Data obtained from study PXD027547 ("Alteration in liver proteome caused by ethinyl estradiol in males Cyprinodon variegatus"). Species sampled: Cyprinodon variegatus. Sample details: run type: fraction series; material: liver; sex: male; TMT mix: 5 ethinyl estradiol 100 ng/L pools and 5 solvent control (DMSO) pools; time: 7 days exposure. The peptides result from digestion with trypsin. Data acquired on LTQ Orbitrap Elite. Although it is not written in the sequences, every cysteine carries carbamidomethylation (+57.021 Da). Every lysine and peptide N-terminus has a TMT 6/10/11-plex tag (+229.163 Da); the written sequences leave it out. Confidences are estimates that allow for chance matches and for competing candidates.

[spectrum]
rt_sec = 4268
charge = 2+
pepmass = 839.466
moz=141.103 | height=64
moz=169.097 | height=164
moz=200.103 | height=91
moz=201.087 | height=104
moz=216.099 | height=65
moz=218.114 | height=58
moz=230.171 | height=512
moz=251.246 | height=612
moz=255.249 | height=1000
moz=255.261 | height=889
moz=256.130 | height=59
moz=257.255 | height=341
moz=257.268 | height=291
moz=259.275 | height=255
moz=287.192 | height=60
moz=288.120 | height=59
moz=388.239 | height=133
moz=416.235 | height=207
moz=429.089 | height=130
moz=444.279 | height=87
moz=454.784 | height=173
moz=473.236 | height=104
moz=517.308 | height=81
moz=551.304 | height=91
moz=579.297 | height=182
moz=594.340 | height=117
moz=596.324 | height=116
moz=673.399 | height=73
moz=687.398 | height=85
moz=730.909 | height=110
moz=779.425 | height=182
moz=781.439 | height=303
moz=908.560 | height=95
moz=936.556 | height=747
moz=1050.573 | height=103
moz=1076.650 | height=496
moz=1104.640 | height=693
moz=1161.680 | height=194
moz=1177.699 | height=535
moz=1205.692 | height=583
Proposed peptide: GEYKPATPASQA 0.99
PTMs: only the fixed ones
Chemical formula: C69[13C]8H122N16[15N]2O23
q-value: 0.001
Termini: one end was not made by the enzyme
Order taken from the database: P5-A6, P8-A9, Q11-A12
Fragment ions: 200.103 y2-H2O, 201.087 y2-NH3, 218.114 y2, 230.171 intact tag, 256.130 internal-PAS, 287.192 b1, 288.120 y3-NH3, 388.239 a2, 416.235 b2, 473.236 y5, 551.304 a3, 579.297 b3, 594.340 b7-H2O++, 687.398 b9++, 730.909 b10++, 908.560 a4, 936.556 b4, 1076.650 a6, 1104.640 b6, 1177.699 a7, 1205.692 b7